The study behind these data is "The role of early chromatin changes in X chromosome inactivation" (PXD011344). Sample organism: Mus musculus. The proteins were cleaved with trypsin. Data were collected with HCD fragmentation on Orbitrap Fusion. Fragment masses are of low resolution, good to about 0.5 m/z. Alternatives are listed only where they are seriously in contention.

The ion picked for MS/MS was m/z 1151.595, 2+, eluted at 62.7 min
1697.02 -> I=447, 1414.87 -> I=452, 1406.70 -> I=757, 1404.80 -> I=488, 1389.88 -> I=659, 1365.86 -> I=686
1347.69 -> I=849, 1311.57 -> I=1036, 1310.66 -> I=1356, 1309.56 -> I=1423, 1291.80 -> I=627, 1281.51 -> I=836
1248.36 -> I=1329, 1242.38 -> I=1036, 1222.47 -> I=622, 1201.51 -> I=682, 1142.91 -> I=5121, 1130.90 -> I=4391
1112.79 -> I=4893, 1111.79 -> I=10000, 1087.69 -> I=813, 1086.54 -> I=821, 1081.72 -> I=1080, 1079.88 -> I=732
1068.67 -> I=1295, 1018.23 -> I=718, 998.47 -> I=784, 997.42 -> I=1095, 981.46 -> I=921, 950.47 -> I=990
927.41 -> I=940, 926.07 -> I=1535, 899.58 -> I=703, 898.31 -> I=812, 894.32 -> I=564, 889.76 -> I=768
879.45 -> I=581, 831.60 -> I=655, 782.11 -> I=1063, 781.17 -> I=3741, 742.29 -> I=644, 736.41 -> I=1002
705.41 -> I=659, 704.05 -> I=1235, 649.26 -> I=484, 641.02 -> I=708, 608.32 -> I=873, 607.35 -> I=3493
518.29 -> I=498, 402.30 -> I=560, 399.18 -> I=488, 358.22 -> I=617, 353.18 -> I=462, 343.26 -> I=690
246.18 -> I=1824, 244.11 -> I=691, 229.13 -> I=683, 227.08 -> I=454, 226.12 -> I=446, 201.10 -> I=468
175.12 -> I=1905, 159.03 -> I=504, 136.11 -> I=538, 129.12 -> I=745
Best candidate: AGTLQVGDRVLSINGVDMTEAR
Conf.: 90%
Molecular formula: C95H164N30O34S; Intensity explained: 32%; Protein match: Protein scribble homolog (Scrib, Q80U72); Organism: Mus musculus; Neutral mass: 2301.175 Da; Residues the ladder does not order: A1-G2, T3-L4, Q5-D8, L11-D17, M18-E20
Fragment ions: 175.12 [y1], 246.18 [y2], 607.35 [y5], 1404.80 [y13], 781.17 [y14++], 129.12 [b2], 343.26 [b4], 742.29 [b8], 898.31 [b9], 997.42 [b10], 229.13 [y2-NH3], 358.22 [y3-NH3], 705.41 [y6-NH3], 1406.70 [b14-H2O], 1142.91 [prec-H2O++], 608.32 [y5 isotope], 998.47 [b10 isotope]